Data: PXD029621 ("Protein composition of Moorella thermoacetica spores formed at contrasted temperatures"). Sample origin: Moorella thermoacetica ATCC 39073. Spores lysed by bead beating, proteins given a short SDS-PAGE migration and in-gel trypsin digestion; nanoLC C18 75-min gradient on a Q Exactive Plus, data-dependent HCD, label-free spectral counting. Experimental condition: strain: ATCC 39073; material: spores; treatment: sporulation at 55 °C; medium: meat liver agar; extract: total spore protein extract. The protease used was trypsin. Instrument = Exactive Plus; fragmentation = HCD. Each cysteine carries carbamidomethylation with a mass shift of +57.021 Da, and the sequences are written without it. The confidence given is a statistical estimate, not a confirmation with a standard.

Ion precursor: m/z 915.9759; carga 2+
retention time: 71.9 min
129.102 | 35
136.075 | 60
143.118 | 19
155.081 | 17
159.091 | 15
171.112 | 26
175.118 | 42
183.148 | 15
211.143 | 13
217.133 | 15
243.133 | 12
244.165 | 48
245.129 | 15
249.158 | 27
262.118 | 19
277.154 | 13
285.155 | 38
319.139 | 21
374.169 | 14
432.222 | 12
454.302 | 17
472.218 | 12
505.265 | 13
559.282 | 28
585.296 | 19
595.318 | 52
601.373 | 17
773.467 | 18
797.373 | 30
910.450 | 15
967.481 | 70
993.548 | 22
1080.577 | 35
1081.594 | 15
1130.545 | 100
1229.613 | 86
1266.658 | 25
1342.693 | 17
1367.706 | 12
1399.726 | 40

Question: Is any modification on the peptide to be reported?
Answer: No, none to report.

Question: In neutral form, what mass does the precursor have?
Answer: The calculation (m/z − 1.00728) × 2 returns 1829.937 Da.

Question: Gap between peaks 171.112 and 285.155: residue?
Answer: The gap is 114.043, which matches asparagine (N), residue mass 114.043.

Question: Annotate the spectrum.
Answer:
| m/z | ion |
|---|---|
| 175.118 | y1 |
| 595.318 | y5 |
| 797.373 | y7 |
| 967.481 | y9 |
| 1130.545 | y10 |
| 1229.613 | y11 |
| 1342.693 | y12 |
| 1399.726 | y13 |
| 171.112 | b2 |
| 285.155 | b3 |
| 432.222 | b4 |
| 472.218 | b5-NH3 |
| 585.296 | b6-NH3 |
| 143.118 | a2 |
| 262.118 | NF internal |
| 319.139 | NFG internal |
| 136.075 | immonium Y |

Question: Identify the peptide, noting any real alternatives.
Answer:
- AVNFGIVYGISDYGLSR (99%)

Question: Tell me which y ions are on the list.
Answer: y1, y5, y7, y9, y10, y11, y12 and y13.

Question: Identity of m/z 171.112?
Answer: The ion b2 gives the peak at m/z 171.112; it corresponds to the first 2 residues (AV), charge 1+.

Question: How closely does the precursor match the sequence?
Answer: The computed m/z is 915.9729; the error is therefore +3.3 ppm.

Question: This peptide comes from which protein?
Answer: DNA polymerase I (polA, Q2RHE8), residues 712 to 728 (not unique: other genes encoding it, 2).